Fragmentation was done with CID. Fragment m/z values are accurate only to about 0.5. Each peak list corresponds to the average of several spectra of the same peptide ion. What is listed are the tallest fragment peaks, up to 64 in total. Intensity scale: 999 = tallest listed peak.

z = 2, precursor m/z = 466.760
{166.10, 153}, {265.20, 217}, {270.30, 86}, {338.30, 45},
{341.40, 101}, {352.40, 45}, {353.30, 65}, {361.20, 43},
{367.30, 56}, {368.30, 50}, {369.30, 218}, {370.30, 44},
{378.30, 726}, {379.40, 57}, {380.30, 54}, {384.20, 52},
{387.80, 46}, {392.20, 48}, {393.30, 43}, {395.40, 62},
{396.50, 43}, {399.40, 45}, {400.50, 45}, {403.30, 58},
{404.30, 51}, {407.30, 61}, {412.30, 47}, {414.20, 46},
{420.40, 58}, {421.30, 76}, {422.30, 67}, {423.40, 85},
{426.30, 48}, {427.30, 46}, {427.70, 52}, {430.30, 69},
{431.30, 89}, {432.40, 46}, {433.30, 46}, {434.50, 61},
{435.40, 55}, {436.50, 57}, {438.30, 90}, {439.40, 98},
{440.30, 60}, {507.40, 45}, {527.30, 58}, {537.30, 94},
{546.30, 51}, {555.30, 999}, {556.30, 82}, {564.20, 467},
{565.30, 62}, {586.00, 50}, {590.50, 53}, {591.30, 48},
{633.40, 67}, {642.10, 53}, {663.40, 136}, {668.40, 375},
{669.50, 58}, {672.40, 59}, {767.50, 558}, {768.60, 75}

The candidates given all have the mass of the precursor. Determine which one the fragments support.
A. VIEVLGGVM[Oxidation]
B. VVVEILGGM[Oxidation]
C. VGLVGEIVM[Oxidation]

C
The matched b and y ions number 6 for A, 4 for B and 12 for C.

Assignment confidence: 99%
Peak identities:
ion	m/z
y1	166.10
y2	265.20
b3	270.30
b4	369.30
b4 M+1	370.30
y3	378.30
y3 M+1	379.40
b5	426.30
b6-H2O	537.30
y5-H2O	546.30
b6	555.30
b6 M+1	556.30
y5	564.20
y5 M+1	565.30
y6	663.40
b7	668.40
b7 M+1	669.50
b8	767.50
b8 M+1	768.60